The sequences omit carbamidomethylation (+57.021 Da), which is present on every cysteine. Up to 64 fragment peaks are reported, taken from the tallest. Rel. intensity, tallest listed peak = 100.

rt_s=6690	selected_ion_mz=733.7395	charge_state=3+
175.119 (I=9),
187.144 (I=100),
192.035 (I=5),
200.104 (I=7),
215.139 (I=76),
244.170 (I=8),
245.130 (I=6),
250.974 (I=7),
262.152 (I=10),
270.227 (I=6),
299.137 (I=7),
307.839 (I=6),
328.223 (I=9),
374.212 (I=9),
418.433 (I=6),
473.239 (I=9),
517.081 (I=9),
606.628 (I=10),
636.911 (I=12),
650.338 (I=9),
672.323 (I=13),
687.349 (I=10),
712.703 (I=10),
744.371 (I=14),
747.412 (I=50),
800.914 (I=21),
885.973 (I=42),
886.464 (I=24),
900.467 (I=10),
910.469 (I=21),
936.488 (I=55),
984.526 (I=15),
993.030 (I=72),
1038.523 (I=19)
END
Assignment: TLLTGLLDLQAQYPQFISR + a sodium ion in place of a proton (+21.982 Da) (site open) 90%
Source protein: 4-aminobutyrate aminotransferase, mitochondrial (Abat, P61922)
Marked peaks: 175.12 y1 | 187.14 a2 | 200.10 QA internal | 215.14 b2 | 262.15 y2 | 328.22 b3 | 374.21 y6++ | 744.37 y12++ | 747.41 y6 | 800.91 y13++ | 885.97 y15++ | 910.47 y7 | 936.49 y16++ | 984.53 y17-NH3++ | 993.03 y17++

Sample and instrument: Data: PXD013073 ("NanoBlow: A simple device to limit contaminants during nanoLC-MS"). The sample under study is from Mus musculus. The sample: material: brain tryptic digest; dose: 100 ng peptide injected. The sample was digested using trypsin. Setup: Q Exactive, HCD.